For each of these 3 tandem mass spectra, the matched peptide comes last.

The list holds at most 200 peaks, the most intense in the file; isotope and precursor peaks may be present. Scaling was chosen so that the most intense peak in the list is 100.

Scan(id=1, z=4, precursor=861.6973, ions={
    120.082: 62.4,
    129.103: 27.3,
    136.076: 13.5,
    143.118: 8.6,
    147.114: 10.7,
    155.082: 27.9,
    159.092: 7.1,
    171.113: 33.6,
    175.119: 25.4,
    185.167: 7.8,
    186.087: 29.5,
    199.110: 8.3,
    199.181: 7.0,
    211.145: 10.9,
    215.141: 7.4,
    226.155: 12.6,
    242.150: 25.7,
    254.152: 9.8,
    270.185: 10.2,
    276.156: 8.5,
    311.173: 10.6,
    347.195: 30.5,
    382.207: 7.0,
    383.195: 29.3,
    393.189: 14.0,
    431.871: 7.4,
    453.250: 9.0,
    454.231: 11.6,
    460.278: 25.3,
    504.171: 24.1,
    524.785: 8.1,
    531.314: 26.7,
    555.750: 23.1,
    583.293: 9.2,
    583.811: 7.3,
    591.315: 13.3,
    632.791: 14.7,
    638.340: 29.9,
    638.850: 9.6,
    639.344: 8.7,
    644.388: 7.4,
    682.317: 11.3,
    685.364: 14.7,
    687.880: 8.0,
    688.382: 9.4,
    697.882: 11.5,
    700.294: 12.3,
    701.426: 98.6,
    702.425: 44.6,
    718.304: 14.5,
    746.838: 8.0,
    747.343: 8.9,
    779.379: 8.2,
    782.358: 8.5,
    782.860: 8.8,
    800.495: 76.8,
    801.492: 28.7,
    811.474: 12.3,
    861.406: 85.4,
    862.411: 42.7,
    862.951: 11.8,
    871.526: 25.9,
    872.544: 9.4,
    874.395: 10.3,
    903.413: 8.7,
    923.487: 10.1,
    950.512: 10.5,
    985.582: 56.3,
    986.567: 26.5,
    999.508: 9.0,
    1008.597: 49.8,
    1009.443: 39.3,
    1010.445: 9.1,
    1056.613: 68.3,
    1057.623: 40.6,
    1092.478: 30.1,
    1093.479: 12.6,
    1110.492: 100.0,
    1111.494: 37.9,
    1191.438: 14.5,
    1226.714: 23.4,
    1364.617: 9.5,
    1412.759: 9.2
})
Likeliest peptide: TPGHPENFETPGVEATTGPLGQGIANAVGLALAEK
Certainty: 99%
Close rivals: -
Modifications: none; Calculated monoisotopic mass: 3442.7369 Da
Peak labels:
m/z 147.114: y1
m/z 276.156: y2
m/z 347.195: y3
m/z 460.278: y4
m/z 531.314: y5
m/z 644.388: y6
m/z 701.426: y7
m/z 800.495: y8
m/z 871.526: y9
m/z 985.582: y10
m/z 1056.613: y11
m/z 1226.714: y13
m/z 811.474: y17++
m/z 199.110: b2
m/z 393.189: b4
m/z 1009.443: b9
m/z 1110.492: b10
m/z 555.750: b10++
m/z 632.791: b12++
m/z 682.317: b13++
m/z 746.838: b14++
m/z 782.358: b15++
m/z 129.103: y1-H2O
m/z 697.882: y15-NH3++
m/z 1092.478: b10-H2O
m/z 874.395: b17-H2O++
m/z 903.413: b18-NH3++
m/z 171.113: a2
m/z 155.082: internal PG
m/z 186.087: internal GQ
m/z 211.145: internal PL
m/z 242.150: internal GIA
m/z 254.152: internal PGV
m/z 270.185: internal VGL
m/z 383.195: internal PGVE
m/z 453.250: internal PLGQG
m/z 454.231: internal PGVEA
m/z 718.304: internal PENFET
m/z 120.082: imm(F)
m/z 702.425: y7 13C
m/z 747.343: b14++ 13C
m/z 782.860: b15++ 13C
m/z 801.492: y8 13C
m/z 1010.445: b9 13C
m/z 1057.623: y11 13C
m/z 1093.479: b10-H2O 13C
m/z 1111.494: b10 13C

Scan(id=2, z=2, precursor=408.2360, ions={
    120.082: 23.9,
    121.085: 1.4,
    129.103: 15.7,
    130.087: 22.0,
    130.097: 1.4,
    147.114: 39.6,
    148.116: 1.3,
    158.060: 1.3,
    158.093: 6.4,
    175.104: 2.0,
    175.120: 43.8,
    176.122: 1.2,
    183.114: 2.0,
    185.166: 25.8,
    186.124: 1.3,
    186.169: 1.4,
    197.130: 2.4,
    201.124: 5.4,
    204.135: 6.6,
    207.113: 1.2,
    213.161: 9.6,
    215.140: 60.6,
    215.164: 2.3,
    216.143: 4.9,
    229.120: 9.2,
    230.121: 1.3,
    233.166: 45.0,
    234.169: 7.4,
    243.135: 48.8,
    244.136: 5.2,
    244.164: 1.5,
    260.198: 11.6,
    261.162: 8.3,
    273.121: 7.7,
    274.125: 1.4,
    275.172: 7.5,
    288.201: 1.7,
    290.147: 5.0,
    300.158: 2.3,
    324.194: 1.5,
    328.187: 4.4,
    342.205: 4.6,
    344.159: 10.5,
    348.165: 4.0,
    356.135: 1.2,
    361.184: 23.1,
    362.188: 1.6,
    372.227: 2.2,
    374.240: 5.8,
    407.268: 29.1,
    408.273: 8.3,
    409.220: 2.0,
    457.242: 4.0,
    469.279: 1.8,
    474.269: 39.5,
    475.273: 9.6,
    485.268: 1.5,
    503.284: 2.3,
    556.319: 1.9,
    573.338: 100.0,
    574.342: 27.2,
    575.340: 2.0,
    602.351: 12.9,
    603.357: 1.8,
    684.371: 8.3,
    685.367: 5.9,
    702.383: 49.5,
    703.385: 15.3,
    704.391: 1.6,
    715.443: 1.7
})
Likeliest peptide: IEVLADR
Certainty: 99%
Close rivals: -
Modifications: none; Calculated monoisotopic mass: 814.4549 Da
Peak labels:
m/z 175.120: y1
m/z 290.147: y2
m/z 361.184: y3
m/z 474.269: y4
m/z 573.338: y5
m/z 702.383: y6
m/z 243.135: b2
m/z 342.205: b3
m/z 158.093: y1-NH3
m/z 273.121: y2-NH3
m/z 344.159: y3-NH3
m/z 457.242: y4-NH3
m/z 684.371: y6-H2O
m/z 324.194: b3-H2O
m/z 215.140: a2
m/z 185.166: internal VL-CO
m/z 201.124: internal EV-CO
m/z 213.161: internal VL
m/z 229.120: internal EV
m/z 300.158: internal LAD
m/z 176.122: y1 13C
m/z 186.169: internal VL-CO 13C
m/z 216.143: a2 13C
m/z 230.121: internal EV 13C
m/z 244.136: b2 13C
m/z 274.125: y2-NH3 13C
m/z 362.188: y3 13C
m/z 475.273: y4 13C
m/z 574.342: y5 13C
m/z 575.340: y5 13C2
m/z 703.385: y6 13C
m/z 704.391: y6 13C2

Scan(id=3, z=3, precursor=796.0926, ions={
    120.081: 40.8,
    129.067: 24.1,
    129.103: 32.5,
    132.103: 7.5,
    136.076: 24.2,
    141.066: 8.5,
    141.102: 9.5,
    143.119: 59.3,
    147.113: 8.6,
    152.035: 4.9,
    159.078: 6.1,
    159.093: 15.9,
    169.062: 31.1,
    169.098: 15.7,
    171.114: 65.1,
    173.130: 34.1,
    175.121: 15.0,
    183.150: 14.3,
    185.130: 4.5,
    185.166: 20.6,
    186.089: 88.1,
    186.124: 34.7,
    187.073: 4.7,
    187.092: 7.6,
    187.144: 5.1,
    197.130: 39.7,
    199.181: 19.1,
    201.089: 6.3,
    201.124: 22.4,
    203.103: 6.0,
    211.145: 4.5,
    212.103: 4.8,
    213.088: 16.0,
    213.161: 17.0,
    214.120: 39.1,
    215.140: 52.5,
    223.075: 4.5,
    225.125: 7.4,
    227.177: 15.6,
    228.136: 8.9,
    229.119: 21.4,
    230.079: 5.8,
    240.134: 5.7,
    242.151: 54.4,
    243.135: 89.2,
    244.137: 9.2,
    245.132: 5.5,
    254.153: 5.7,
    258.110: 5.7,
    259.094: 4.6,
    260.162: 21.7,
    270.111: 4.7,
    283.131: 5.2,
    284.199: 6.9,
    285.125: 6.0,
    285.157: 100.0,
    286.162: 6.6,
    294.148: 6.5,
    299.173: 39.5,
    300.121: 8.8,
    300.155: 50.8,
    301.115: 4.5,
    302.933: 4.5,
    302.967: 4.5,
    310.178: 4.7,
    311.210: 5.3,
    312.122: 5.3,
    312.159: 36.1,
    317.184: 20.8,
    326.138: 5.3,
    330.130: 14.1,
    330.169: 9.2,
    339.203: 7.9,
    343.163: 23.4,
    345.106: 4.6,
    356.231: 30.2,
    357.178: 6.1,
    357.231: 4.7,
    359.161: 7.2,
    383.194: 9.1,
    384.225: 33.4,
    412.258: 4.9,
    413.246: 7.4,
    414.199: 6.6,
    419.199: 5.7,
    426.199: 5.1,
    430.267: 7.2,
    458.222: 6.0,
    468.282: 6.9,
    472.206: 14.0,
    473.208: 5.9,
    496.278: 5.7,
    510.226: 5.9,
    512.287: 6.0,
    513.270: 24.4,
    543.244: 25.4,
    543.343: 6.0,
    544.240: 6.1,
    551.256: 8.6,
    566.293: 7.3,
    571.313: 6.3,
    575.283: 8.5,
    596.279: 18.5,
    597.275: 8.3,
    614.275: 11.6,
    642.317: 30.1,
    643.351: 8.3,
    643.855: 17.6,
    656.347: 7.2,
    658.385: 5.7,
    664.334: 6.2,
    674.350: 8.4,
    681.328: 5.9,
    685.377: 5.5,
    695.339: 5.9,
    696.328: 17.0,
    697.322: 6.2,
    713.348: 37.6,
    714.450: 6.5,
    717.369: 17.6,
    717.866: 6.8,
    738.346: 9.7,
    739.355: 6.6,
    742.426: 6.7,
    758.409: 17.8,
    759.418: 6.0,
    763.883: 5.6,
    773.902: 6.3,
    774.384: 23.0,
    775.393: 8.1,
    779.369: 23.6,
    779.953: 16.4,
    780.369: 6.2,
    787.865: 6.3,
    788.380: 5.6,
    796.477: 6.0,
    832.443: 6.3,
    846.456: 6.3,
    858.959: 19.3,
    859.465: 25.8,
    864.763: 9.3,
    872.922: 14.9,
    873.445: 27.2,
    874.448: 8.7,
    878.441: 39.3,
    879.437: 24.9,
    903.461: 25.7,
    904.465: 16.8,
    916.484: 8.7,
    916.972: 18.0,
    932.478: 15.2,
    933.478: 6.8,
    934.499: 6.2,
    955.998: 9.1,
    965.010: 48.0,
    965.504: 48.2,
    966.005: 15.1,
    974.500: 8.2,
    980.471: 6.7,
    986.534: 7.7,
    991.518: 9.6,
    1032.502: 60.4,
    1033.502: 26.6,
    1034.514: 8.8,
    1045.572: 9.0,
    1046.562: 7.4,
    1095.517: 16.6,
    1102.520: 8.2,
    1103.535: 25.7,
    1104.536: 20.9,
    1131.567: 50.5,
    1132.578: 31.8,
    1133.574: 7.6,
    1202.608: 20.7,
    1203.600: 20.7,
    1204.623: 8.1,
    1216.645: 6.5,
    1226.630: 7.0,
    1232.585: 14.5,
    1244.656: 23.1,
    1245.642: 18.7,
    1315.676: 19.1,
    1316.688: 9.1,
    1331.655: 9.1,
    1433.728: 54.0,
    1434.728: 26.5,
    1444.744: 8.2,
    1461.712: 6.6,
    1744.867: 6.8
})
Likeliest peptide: AVNVEEAPSDFKVTGAEVILGQI
Certainty: 90%
Close rivals: -
Modifications: none; Calculated monoisotopic mass: 2385.2428 Da
Peak labels:
m/z 132.103: y1
m/z 260.162: y2
m/z 317.184: y3
m/z 430.267: y4
m/z 171.114: b2
m/z 285.157: b3
m/z 384.225: b4
m/z 513.270: b5
m/z 642.317: b6
m/z 713.348: b7
m/z 1744.867: b17
m/z 872.922: b17++
m/z 242.151: y2-H2O
m/z 243.135: y2-NH3
m/z 299.173: y3-H2O
m/z 300.155: y3-NH3
m/z 412.258: y4-H2O
m/z 413.246: y4-NH3
m/z 695.339: b7-H2O
m/z 696.328: b7-NH3
m/z 763.883: b15-H2O++
m/z 143.119: a2
m/z 356.231: a4
m/z 258.110: internal GAE
m/z 284.199: internal ILG
m/z 300.121: internal PSD
m/z 312.122: internal EEA-H2O
m/z 330.130: internal EEA
m/z 343.163: internal NVE
m/z 357.178: internal GAEV
m/z 359.161: internal TGAE
m/z 472.206: internal NVEE
m/z 575.283: internal PSDFK
m/z 674.350: internal PSDFKV
m/z 120.081: imm(F)
m/z 244.137: y2-NH3 13C
m/z 286.162: b3 13C
m/z 357.231: a4 13C
m/z 473.208: internal NVEE 13C

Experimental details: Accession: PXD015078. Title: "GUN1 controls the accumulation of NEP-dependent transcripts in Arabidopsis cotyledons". The material is from Arabidopsis thaliana. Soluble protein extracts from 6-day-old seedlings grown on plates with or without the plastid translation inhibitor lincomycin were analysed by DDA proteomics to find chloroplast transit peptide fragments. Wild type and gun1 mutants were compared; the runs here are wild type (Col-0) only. Protease for the digest: trypsin. These spectra were measured on Q Exactive.